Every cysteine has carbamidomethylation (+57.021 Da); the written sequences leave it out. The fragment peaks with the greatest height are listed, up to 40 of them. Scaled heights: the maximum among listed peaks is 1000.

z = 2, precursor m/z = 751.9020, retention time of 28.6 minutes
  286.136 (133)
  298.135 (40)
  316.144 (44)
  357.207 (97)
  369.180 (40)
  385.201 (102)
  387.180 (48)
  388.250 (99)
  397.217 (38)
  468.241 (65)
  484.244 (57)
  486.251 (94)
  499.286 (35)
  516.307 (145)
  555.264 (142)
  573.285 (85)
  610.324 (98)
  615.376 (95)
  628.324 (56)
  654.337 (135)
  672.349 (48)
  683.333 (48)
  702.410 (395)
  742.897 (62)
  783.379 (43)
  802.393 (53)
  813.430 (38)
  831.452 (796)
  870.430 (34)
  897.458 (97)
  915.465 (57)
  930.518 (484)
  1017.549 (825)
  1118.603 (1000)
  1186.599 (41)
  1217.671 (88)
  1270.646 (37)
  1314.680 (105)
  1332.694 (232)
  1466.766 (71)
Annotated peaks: {"388.250": "y4", "516.307": "y5 +Q", "615.376": "y6 +V", "702.410": "y7 +S", "831.452": "y8 +E", "930.518": "y9 +V", "1017.549": "y10 +S", "1118.603": "y11 +T", "1217.671": "y12 +V", "1332.694": "y13 +D", "286.136": "b3 +AVD", "385.201": "b4 +V", "486.251": "b5 +T", "573.285": "b6 +S", "672.349": "b7 +V", "1186.599": "b12", "499.286": "y5-NH3", "813.430": "y8-H2O", "1314.680": "y13-H2O", "468.241": "b5-H2O", "555.264": "b6-H2O", "654.337": "b7-H2O", "783.379": "b8-H2O", "870.430": "b9-H2O", "742.897": "precursor-H2O++"}
Peptide candidates: {"AVDVTSVESVQALGK": "99%"}
Formula: C64H111N17O24
Calculated monoisotopic mass: 1501.7988 Da
Intensity explained: 86%
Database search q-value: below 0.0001
From protein: Uncharacterized protein (PDIGIT_LOCUS15170, A0A9W4UV03)
Taxon: Periconia digitata
Measured neutral mass: 1501.789 Da

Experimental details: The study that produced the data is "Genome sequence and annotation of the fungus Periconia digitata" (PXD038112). The specimen is from Periconia digitata. Conditions of this sample: strain: Y3 (CNCM I-4278); material: mycelium. The sample was digested using trypsin. The measurements were made on timsTOF Pro.